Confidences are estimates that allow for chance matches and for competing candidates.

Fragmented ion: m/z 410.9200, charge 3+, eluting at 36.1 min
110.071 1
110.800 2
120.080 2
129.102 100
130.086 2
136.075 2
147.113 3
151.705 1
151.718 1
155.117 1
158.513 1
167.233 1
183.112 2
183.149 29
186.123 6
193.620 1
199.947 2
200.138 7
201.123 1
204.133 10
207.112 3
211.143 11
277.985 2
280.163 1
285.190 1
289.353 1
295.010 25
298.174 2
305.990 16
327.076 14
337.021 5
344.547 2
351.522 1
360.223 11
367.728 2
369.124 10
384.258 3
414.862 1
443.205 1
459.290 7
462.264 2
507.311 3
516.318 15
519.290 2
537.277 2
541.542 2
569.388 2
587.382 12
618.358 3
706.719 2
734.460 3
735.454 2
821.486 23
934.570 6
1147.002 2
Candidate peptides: {"AKPLSFKVGVGK": "90%"}
Precursor error: -9.3 ppm
Share of listed intensity explained: 59%
Protein match: Peptidyl-prolyl cis-trans isomerase FKBP3 (FKBP3, Q00688)
Taxon: Homo sapiens
Observed mass: 1229.738 Da
Residues whose order the peaks leave open: A1-K2, G9-V10
Matched peaks: 147.113 -> y1 | 204.133 -> y2 | 360.223 -> y4 | 459.290 -> y5 | 587.382 -> y6 | 734.460 -> y7 | 367.728 -> y7++ | 821.486 -> y8 | 934.570 -> y9 | 516.318 -> y10++ | 344.547 -> y10+++ | 200.138 -> b2 | 129.102 -> y1-H2O | 130.086 -> y1-NH3 | 186.123 -> y2-H2O | 285.190 -> y3-H2O | 507.311 -> y10-H2O++ | 183.112 -> b2-NH3 | 280.163 -> b3-NH3 | 298.174 -> internal PLS | 384.258 -> internal KVGV | 120.080 -> imm(F)

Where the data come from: Sample source (organism): Homo sapiens. Frag. method: HCD.